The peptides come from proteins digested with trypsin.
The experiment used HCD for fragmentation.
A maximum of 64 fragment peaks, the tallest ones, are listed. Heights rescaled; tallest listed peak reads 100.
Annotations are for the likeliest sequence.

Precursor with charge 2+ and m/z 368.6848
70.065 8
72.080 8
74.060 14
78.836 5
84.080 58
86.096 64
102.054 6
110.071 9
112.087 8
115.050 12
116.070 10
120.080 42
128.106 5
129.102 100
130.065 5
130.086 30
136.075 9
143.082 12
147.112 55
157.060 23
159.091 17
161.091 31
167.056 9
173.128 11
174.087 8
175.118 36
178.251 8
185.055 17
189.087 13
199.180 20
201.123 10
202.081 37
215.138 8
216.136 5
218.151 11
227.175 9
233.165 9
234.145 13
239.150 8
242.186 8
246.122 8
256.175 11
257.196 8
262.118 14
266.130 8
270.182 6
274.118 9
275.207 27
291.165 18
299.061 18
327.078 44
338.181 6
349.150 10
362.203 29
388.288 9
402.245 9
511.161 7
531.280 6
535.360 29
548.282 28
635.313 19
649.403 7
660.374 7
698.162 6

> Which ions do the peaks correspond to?
  147.11 y1 +K
  234.15 y2 +S
  291.17 y3 +G
  362.20 y4 +A
  548.28 y5 +W
  635.31 y6 +S
  189.09 b2 +TS
  129.10 y1-H2O
  130.09 y1-NH3
  216.14 y2-H2O
  266.13 y5-NH3++
  74.06 a1
  161.09 a2
  84.08 imm(K-NH3)
  159.09 imm(W)

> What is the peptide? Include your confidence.
TSWAGSK
Estimated confidence: near certain, 99%